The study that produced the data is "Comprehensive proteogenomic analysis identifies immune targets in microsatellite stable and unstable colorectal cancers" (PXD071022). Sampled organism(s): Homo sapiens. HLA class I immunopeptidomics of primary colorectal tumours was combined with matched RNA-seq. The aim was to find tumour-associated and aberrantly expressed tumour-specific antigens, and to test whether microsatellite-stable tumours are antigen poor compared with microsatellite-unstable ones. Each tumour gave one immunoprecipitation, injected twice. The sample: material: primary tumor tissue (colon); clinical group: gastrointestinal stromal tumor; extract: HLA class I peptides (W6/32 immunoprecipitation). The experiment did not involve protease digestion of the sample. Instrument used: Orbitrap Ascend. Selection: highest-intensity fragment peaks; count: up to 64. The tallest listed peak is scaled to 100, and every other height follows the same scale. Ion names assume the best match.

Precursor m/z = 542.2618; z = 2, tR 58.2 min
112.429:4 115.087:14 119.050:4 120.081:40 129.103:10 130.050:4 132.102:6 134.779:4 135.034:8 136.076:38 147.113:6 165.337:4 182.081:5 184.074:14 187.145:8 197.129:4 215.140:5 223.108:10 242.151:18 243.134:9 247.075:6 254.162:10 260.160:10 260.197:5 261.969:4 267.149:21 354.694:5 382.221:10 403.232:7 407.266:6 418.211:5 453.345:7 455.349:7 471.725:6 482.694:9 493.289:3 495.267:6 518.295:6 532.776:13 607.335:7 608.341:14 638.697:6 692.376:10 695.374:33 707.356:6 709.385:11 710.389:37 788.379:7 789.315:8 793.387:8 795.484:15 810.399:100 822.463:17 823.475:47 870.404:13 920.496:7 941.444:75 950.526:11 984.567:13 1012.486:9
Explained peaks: 147.113 is y1 +K; 260.197 is y2 +L; 407.266 is y3 +F; 608.341 is y5 +NS; 695.374 is y6 +S; 810.399 is y7 +D; 941.444 is y8 +M; 1012.486 is y9 +A; 129.103 is y1-18; 115.087 is a2; 120.081 is imm F
Match: AAMDSNSFLK, probability 99%
Precursor error: +2.2 ppm
Cleavages seen: 8 of 9
Source protein: Zinc fingers and homeoboxes protein 3 (ZHX3, Q9H4I2)
Residues: 311-320
Taxon: Homo sapiens
Precursor neutral mass: 1082.509 Da